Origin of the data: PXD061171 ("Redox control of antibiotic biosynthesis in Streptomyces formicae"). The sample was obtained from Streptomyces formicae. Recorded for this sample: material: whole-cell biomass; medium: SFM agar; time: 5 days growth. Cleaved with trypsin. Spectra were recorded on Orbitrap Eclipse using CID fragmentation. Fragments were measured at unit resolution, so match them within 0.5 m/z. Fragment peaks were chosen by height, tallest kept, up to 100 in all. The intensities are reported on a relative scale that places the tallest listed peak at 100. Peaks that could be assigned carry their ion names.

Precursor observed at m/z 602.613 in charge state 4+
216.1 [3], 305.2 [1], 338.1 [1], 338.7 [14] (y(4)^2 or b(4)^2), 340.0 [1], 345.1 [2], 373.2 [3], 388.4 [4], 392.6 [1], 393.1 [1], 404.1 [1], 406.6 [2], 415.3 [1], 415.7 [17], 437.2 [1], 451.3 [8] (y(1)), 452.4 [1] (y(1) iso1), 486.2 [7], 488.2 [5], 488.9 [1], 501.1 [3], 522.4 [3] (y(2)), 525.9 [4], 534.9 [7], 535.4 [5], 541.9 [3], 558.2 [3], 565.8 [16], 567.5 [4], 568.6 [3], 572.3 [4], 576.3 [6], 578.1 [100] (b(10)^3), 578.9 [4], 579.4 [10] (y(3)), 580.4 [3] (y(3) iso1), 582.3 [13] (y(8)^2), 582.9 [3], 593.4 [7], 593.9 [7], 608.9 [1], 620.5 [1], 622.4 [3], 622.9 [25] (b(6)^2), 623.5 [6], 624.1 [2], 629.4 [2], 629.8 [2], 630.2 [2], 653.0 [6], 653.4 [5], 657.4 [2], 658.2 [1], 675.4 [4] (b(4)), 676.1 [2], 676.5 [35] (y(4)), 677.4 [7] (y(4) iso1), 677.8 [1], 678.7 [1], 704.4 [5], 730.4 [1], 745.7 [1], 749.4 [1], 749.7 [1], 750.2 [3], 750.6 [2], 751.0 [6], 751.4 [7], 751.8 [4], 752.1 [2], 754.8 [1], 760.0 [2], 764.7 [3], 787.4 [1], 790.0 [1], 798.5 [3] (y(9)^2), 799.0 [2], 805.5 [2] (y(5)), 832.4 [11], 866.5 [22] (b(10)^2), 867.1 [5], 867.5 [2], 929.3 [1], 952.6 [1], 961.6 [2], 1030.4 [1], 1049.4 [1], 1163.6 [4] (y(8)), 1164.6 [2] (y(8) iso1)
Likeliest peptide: [TMTpro]-VALSHK[TMTpro]PNFEPGAK[TMTpro] - 99%
Modifications: a TMTpro tag on the N-terminus, a TMTpro tag on K6 and a TMTpro tag on K14 | Chemical formula: C92[13C]21H182N22[15N]6O28 | Share of listed intensity explained: 52% | Bonds covered: 8 of 13 | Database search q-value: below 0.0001 | Measured neutral mass: 2406.423 Da | Order not shown by the fragments: V1-S4, P7-F9